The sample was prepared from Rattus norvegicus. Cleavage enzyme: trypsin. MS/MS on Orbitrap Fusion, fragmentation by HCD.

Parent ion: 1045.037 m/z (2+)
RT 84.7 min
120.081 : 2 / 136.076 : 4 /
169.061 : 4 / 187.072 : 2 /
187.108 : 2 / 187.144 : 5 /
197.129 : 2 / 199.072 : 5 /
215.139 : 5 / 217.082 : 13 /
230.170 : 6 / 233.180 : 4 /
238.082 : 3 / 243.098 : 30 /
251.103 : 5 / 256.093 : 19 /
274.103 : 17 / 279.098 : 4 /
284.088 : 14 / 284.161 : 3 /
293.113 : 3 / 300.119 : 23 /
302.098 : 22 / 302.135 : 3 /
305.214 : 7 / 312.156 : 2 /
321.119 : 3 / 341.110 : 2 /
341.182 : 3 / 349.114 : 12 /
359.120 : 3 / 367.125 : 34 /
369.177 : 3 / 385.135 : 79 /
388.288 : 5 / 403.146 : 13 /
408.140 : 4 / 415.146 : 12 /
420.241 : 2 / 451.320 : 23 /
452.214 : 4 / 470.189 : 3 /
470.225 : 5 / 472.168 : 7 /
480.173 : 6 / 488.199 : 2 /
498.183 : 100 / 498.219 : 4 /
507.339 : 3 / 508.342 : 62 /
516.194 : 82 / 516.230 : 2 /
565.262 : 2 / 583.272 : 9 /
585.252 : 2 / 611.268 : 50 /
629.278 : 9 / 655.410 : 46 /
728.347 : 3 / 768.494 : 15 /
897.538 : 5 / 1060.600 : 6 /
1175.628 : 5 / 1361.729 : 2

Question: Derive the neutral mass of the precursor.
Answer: The expression (m/z − 1.00728) × 2 evaluates to 2088.059 Da.

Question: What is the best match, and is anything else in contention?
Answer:
1) [Acetyl]-AEGDTLVSVDYEIFGK[TMTpro]	very high

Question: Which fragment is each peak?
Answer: 120.081: imm. F | 136.076: imm. Y | 169.061: EG-18 internal | 187.072: EG internal | 187.108: VS internal | 187.144: TL-28 internal | 197.129: TL-18 internal | 199.072: DT-18 internal | 215.139: TL internal | 217.082: DT internal | 243.098: b2 | 251.103: DY-28 internal | 256.093: GDT-18 internal | 274.103: GDT internal | 279.098: DY internal | 284.088: EGD-18 internal | 293.113: YE internal | 300.119: b3 | 302.098: EGD internal | 302.135: SVD internal | 305.214: cleaved tag | 403.146: EGDT internal | 408.140: DYE internal | 415.146: b4 | 451.320: y1 | 488.199: a5 | 498.183: b5-18 | 508.342: y2 | 516.194: b5 | 611.268: b6-18 | 629.278: b6 | 655.410: y3 | 728.347: b7 | 768.494: y4 | 897.538: y5 | 1060.600: y6 | 1175.628: y7 | 1361.729: y9